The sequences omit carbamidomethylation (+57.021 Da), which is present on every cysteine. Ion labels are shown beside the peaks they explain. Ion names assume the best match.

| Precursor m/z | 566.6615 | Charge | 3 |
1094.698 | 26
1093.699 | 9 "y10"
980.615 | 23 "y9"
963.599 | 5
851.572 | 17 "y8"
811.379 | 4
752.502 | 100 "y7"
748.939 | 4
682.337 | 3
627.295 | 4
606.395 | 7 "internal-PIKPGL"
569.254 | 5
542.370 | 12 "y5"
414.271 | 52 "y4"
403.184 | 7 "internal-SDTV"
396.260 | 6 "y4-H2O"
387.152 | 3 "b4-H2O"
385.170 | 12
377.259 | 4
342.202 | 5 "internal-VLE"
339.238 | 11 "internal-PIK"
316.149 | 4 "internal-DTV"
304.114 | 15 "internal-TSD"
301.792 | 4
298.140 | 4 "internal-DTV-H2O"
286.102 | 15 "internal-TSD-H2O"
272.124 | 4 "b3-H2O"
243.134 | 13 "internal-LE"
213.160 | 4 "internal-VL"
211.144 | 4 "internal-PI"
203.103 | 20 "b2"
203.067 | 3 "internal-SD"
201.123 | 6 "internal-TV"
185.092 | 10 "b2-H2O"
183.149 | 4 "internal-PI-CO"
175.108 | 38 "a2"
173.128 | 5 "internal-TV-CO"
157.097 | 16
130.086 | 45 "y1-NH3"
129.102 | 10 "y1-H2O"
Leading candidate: TTSDTVLEVPIKPGLK (very likely, 90%)
Mods: none | Calculated monoisotopic mass: 1696.9611 Da | Backbone bonds with an ion: 7 of 15 | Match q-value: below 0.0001 | Precursor neutral mass: 1696.963 Da | Order not shown by the fragments: S3-V6, P10-I11, P13-K16

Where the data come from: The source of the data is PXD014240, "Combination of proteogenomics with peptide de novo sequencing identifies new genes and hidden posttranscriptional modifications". The sample analysed here came from Sordaria macrospora. Conditions of this sample: strain: R19027 (wild type); genotype: wild type; genome: PRJNA391581; material: mycelium; time: 7 days; medium: BMM liquid medium; method: trypsin digestion, pH 8. The protease used was trypsin.